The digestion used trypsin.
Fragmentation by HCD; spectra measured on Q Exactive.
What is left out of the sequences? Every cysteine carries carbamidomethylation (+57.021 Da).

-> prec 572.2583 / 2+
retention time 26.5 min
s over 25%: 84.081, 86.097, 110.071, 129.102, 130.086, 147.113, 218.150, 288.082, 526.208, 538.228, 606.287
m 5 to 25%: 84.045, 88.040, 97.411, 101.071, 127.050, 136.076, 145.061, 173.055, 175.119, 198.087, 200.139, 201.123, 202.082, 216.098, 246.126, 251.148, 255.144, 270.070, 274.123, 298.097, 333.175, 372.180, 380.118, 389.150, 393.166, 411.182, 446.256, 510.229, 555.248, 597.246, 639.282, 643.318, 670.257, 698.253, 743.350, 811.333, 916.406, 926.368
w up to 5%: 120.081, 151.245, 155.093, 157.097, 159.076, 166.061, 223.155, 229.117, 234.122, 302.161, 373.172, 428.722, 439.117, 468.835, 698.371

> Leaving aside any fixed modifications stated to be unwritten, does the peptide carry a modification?
No modification to report.

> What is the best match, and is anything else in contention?
DGDLHCLDAK
Reliability: 99%

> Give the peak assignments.
Imm-K-17 = 84.081, Imm-L/I = 86.097, a1 = 88.040, Imm-H = 110.071, y1-18 = 129.102, y1-17 = 130.086, a2 = 145.061, y1 = 147.113, b2 = 173.055, y2-18 = 200.139, y2-17 = 201.123, y2 = 218.150, LH-28 internal = 223.155, DL internal = 229.117, CL-28 internal = 246.126, LH internal = 251.148, b3-18 = 270.070, CL internal = 274.123, b3 = 288.082, HC internal = 298.097, y3 = 333.175, y6(2+) = 372.180, CLD internal = 389.150, LHC internal = 411.182, y7(2+) = 428.722, y4 = 446.256, a5 = 510.229, DLHC internal = 526.208, b5 = 538.228, y5 = 606.287, a6 = 670.257, b6 = 698.253, y6 = 743.350, b7 = 811.333, b8 = 926.368